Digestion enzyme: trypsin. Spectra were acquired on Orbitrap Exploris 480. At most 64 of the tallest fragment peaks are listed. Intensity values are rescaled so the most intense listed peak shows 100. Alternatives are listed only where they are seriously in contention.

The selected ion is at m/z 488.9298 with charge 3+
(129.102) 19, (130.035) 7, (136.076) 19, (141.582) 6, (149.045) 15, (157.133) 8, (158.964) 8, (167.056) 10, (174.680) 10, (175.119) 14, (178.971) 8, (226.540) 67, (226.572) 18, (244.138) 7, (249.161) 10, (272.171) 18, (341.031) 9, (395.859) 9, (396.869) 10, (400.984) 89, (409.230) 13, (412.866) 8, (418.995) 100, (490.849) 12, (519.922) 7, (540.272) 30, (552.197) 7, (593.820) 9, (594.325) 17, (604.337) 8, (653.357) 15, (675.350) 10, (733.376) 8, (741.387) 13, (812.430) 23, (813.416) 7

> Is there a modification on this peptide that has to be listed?
Modifications to report: none.

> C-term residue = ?
R = arginine.

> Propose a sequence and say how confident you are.
RPITADSAIMHPR, 99%

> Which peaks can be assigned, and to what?
175.12 = y(1); 272.17 = y(2); 409.23 = y(3); 540.27 = y(4); 653.36 = y(5); 741.39 = b(7); 812.43 = b(8)

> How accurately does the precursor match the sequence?
Referenced to the computed m/z of 488.9295, the error is +0.6 ppm.